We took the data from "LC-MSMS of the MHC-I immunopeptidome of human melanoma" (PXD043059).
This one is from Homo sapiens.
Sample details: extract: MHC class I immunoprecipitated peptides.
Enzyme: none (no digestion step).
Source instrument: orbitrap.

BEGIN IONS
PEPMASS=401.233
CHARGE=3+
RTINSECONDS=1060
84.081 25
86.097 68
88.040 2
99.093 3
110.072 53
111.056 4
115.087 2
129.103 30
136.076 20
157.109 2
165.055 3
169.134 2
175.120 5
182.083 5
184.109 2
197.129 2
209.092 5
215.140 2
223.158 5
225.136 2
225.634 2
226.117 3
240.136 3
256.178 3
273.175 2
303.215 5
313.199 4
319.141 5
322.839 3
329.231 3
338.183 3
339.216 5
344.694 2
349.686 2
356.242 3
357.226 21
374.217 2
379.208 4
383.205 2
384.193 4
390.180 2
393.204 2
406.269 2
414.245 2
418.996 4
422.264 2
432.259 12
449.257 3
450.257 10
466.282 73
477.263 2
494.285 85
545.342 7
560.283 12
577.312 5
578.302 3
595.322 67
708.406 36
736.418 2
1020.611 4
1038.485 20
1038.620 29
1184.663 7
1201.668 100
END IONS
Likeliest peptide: RVTHIEKRY (almost certain)
Mods: none | Theoretical neutral mass: 1200.6727 Da | Intensity explained: 60% | Backbone bonds with an ion: 7 of 8 | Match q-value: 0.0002 | Source protein: RELT-like protein 2 (RELL2, Q8NC24) | Neutral mass: 1200.677 Da
Peak labels:
- y1, 182.083
- y2, 338.183
- y3, 466.282
- y4, 595.322
- y5, 708.406
- b2, 256.178
- b3, 357.226
- b4, 494.285
- b6, 736.418
- b8, 1020.611
- y3-17, 449.257
- y4-18, 577.312
- y4-17, 578.302
- b3-18, 339.216
- b4-17, 477.263
- a3, 329.231
- int(EKR), 414.245
- immonium K-17, 84.081
- immonium L/I, 86.097
- immonium H, 110.072
- immonium Y, 136.076